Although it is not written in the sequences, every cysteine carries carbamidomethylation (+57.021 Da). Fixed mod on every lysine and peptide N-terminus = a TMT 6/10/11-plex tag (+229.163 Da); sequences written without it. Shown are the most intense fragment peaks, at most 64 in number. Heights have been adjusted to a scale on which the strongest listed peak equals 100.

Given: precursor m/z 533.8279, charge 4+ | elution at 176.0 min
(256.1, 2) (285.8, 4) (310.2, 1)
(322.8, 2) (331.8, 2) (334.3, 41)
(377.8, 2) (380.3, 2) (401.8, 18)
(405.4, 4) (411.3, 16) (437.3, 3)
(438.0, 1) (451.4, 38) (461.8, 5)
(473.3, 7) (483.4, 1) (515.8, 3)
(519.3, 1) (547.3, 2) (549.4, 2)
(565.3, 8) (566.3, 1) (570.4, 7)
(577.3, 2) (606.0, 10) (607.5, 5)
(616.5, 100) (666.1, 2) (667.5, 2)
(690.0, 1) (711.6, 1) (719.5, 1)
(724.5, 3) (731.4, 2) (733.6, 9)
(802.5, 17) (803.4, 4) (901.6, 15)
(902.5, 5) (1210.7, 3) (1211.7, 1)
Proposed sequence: TVFPGAVPVLPASPPPK
P(correct): 0.99
Next best: none
Modified residues: only the fixed ones | Chemical formula: C97[13C]8H168N20[15N]2O24 | Monoisotopic mass: 2131.2811 Da | Precursor error: +0.7 ppm | Explained intensity: 83% | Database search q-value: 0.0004 | Residues whose order the peaks leave open: T1-F3, P4-G5, P8-L10, P11-A12, P16-K17
Fragment matches: {"y10++": 616.5, "y4++": 334.3, "b7++": 451.4, "b6++": 401.8, "b6": 802.5, "b7 or y16++": 901.6, "b10++": 606.0, "b13++": 733.6, "y2": 473.3, "y3": 570.4, "y7++": 461.8, "y10-H2O++": 607.5, "y3++": 285.8, "b6 isotope": 803.4, "b10": 1210.7, "b13-H2O++": 724.5, "b3": 577.3, "y5++": 377.8, "y4": 667.5, "b5": 731.4, "b10 isotope": 1211.7}

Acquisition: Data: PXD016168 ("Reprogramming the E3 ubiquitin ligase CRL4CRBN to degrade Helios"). The sample derives from Homo sapiens. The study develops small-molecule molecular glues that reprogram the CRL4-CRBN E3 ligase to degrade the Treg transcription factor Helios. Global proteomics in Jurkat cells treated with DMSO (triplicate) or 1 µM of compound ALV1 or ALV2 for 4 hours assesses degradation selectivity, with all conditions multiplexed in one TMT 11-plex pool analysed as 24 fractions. Sample details: run type: fraction series; strain: Jurkat; material: cells; health: T-cell acute lymphoblastic leukemia cell line; time: 4 hours; tmt channels: vehicle (DMSO) x3, ALV1 1 µM, ALV2 1 µM; fraction: 2. The protein sample was treated with trypsin for digestion. Note that the data were acquired on Orbitrap Fusion Lumos with CID fragmentation. Fragment tolerance: 0.5 m/z.